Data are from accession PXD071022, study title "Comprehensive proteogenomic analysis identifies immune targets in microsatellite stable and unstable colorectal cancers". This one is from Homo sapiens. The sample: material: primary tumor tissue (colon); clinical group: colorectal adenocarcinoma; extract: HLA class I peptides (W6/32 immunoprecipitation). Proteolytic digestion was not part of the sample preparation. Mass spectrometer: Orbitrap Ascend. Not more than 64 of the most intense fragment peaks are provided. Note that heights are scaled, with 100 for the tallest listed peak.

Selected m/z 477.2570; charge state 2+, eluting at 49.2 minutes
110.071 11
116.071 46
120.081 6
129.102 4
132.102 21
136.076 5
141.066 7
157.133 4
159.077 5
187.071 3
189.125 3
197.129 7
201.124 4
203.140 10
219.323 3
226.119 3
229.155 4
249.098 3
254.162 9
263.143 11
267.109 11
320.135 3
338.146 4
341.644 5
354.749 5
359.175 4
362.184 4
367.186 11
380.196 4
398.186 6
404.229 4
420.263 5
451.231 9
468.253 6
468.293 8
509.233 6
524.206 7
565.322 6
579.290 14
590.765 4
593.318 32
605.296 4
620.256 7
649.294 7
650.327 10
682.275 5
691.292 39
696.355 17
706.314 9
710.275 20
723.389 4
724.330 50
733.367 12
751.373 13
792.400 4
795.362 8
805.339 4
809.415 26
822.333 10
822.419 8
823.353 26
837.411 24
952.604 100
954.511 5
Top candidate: HEALQATAL
Probability correct: 99%
Mods: none
Calculated mass: 952.4978 Da
Matched intensity: 20%
Backbone bonds with an ion: 7 of 8
Protein: Neurobeachin-like protein 2 (NBEAL2, Q6ZNJ1)
Residues: 810-818
Taxon: Homo sapiens
Observed mass: 952.499 Da
Peaks accounted for: 132.10 -> y1, 579.29 -> b5, 751.37 -> b7, 733.37 -> b7-H2O, 110.07 -> H immonium, 367.19 -> b7-H2O++, 267.11 -> b2, 203.14 -> y2, 650.33 -> b6, 451.23 -> b4, 822.42 -> b8, 468.25 -> parent-H2O++, 338.15 -> b3, 320.14 -> b3-H2O, 226.12 -> b4++, 249.10 -> b2-H2O